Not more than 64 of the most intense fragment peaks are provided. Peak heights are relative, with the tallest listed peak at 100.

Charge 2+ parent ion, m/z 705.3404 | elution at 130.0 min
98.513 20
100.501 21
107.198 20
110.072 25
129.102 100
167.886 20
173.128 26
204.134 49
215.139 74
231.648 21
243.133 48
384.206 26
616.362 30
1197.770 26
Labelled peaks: y2 at 204.134 | y6 at 616.362 | b2 at 243.133 | y1-H2O at 129.102 | a2 at 215.139
Candidate sequences: {"IENC(cam)NYAVEIGK": "probable, 90%"}
Modifications: carbamidomethylation on C4
Intensity explained: 60%
Backbone bonds with an ion: 3 of 11
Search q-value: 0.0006

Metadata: The sample material stems from Trichoplax sp. H2. FASP digestion of pooled Trichoplax (10 or 30 animals), 0.8-3 ug peptide, nanoLC 75 cm C18 column with 460 min gradient, Q Exactive Plus. Conditions of this sample: material: whole animals. Digestion was done with trypsin. Fragmentation mode: HCD.